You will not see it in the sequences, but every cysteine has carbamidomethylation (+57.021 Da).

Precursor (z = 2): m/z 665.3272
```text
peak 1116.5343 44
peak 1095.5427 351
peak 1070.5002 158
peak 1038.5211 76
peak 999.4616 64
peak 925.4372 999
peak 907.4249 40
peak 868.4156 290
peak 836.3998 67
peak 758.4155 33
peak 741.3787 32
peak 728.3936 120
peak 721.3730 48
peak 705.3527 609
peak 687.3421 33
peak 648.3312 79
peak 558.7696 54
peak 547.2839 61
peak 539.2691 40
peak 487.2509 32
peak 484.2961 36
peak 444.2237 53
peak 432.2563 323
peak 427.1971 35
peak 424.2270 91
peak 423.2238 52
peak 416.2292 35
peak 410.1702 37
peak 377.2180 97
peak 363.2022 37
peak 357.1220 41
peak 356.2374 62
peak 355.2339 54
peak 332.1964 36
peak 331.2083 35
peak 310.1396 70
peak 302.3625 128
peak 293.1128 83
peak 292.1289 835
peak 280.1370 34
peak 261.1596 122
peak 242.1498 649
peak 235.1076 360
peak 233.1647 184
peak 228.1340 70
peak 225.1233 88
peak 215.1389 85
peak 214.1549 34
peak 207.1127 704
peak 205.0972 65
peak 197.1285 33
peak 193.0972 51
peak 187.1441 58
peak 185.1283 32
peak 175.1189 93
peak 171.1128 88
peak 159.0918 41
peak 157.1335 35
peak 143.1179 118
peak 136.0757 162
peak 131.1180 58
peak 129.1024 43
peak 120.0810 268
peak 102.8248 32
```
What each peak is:
- y9, 925.4372
- b3, 292.1289
- a2, 207.1127
- y7, 705.3527
- b2, 235.1076
- y11, 1095.5427
- y4, 432.2563
- y8, 868.4156
- imm. F, 120.0810
- imm. Y, 136.0757
- int(GL-CO), 143.1179
- y1, 175.1189
- int(GL), 171.1128
- y6, 648.3312
- y10, 1038.5211
- int(GLG), 228.1340
- int(FG), 205.0972
- y5, 547.2839
- b5-H2O, 444.2237
- y9-H2O, 907.4249
- y11-H2O^2, 539.2691
- y3, 331.2083
- y7-H2O, 687.3421
Candidate sequences:
1. SFGLGYGTDTGVR	0.99
Calculated mass: 1328.6361 Da
Share of listed intensity explained: 65%
Cleavage: one end was not made by the enzyme
Stretches of unproven order: S1-F2, G11-V12

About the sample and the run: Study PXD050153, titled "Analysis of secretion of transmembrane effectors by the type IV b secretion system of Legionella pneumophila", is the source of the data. Sampled organism(s): Legionella pneumophila. The enzyme used for digestion was trypsin. Mass spectrometer: Q Exactive. Fragmentation method: HCD.